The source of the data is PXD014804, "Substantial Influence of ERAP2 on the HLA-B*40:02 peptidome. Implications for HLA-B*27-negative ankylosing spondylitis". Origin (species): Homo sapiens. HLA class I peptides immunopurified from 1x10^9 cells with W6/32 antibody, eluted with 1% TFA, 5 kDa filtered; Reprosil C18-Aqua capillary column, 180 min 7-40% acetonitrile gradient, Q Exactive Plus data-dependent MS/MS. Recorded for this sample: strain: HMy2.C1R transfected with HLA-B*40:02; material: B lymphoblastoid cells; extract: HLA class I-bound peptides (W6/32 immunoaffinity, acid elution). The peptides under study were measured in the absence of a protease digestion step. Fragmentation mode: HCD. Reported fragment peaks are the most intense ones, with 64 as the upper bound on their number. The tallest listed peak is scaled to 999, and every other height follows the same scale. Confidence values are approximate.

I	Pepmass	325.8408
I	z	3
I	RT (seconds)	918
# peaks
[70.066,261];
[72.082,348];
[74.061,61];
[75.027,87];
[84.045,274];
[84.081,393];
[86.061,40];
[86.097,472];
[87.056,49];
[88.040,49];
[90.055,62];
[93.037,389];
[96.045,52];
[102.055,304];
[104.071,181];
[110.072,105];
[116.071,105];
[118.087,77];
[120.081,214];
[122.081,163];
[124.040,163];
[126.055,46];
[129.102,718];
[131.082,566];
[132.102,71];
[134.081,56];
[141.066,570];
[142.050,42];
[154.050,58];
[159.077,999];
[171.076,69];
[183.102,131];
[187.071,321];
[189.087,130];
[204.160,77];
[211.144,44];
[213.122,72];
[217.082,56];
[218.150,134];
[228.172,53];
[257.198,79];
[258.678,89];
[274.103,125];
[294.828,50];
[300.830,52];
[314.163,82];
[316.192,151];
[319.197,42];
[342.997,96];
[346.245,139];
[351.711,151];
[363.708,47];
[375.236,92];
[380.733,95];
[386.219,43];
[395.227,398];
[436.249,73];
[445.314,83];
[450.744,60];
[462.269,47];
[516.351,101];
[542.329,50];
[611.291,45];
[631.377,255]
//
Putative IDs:
* GESADAVKKA (prob. 99%)
Elemental formula: C40H70N12O16; Calculated mass: 974.5033 Da; Bonds covered: 8 of 9; Protein match: RNA-binding protein FXR1 (FXR1, P51114); Location: 266-275; Neutral mass: 974.501 Da; Order taken from the database: G1-E2
Annotated peaks: immonium V (72.08), immonium E-H2O (84.05), immonium K-NH3 (84.08), immonium D (88.04), y1 (90.06), immonium E (102.06), a2 (159.08), b2 (187.07), y2 (218.15), y5 2+ (258.68), b3 (274.10), y6 2+ (316.19), y3 (346.25), y7 2+ (351.71), y8-H2O 2+ (386.22), y8 2+ (395.23), y4 (445.31), y9-H2O 2+ (450.74), y5 (516.35), y6 (631.38)